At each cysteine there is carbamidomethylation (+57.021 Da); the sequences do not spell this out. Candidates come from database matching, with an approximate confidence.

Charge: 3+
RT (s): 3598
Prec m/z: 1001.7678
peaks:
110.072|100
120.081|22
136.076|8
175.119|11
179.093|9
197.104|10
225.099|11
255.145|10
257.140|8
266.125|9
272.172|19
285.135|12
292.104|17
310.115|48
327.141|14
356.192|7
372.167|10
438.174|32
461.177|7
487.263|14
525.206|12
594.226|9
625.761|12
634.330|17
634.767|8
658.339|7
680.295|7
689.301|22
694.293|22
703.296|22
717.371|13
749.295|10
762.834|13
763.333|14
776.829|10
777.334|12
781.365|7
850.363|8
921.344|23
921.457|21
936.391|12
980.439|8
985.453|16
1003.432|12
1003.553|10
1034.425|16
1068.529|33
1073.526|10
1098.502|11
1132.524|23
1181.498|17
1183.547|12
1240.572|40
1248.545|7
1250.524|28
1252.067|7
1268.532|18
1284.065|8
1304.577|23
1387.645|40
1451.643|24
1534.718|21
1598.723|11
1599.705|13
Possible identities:
1) DGHQSSHGDIFSHFFGDFGFM[Oxidation]FGGTPR (very strong, 99%)
Mods: oxidation on M21; Mass error: -0.5 ppm; Share of listed intensity explained: 84%; Bond coverage: 18 of 26; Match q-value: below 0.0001; Precursor neutral mass: 3002.282 Da; Order taken from the database: D1-H3, S6-H7, G8-D9, G16-D17, G19-F20, G23-T25
Peak identities: y1 +R 175.119 | y2 +P 272.172 | y5 +GGT 487.263 | y6 +F 634.330 | y7 +M[Oxidation] 781.365 | y9 +GF 985.453 | y10 +F 1132.524 | y12 +GD 1304.577 | y13 +F 1451.643 | y14 +F 1598.723 | b3 +DGH 310.115 | b4 +Q 438.174 | b5 +S 525.206 | b7 +SH 749.295 | b9 +GD 921.344 | b9(2+) 461.177 | b10 +I 1034.425 | b11 +F 1181.498 | b12 +S 1268.532 | b12(2+) 634.767 | b13(2+) +H 703.296 | b14(2+) +F 776.829 | b15(2+) +F 850.363 | b17(2+) +GD 936.391 | y2-NH3 255.145 | y3-NH3 356.192 | y7-CH4SO 717.371 | y9-CH4SO 921.457 | y10-CH4SO 1068.529 | y11-CH4SO 1183.547 | y12-CH4SO 1240.572 | y13-CH4SO 1387.645 | y14-CH4SO 1534.718 | b3-H2O 292.104 | b6-H2O 594.226 | b12-H2O 1250.524 | b12-H2O(2+) 625.761 | b13-H2O(2+) 694.293 | precursor-CH4SO(3+) 980.439 | int. SH-CO 197.104 | int. SH 225.099 | int. HF-CO 257.140 | int. HQ 266.125 | int. HF 285.135 | int. FSH 372.167 | Imm-H 110.072 | Imm-F 120.081 | b14(2+) iso1 777.334

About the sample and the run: The sample: material: SDS-PAGE gel band of immunoprecipitate; treatment: immunoprecipitation with monoclonal antibody; extract: antibody pull-down, in-gel digest. Enzyme used for proteolysis: trypsin. Fragmentation by HCD.